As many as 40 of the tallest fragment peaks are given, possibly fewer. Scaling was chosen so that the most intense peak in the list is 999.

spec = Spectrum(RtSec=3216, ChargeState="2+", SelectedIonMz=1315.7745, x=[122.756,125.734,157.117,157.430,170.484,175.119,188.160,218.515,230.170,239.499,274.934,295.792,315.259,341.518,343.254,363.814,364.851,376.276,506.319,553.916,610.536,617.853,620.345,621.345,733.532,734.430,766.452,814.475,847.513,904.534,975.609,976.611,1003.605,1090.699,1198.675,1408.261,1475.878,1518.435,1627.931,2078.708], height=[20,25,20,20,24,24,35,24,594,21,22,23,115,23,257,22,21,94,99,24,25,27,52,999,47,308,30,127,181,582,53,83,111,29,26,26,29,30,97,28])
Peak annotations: b(3) = 621.345 | whole tag = 230.170 | b(6) = 904.534 | b(4) = 734.430 | b(1) = 343.254 | b(5) = 847.513 | y(11)^2+ = 814.475 | a(1) = 315.259 | b(7) = 1003.605 | b(2) = 506.319 | y(11) = 1627.931 | y(1) = 376.276 | a(7) = 975.609 | y(2) = 733.532
Proposed sequence: (tmt)-LYDILGVPPGASENELK(tmt)K(tmt)
Est. probability: 0.99
Error: +1.7 ppm | Order taken from the database: P8-L16

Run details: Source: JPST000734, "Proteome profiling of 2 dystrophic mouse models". The sample was sourced from Mus musculus. Experimental condition: strain: C57BL/6 background; material: tibialis anterior muscle; health: mixed: healthy and Duchenne muscular dystrophy models; time: 16 weeks of age; multiplexed genotypes: wild type, mdx, mdx52 (3 mice each); fraction: IEF fraction 62. Digested with trypsin. Instrument: Q Exactive; fragmentation: HCD.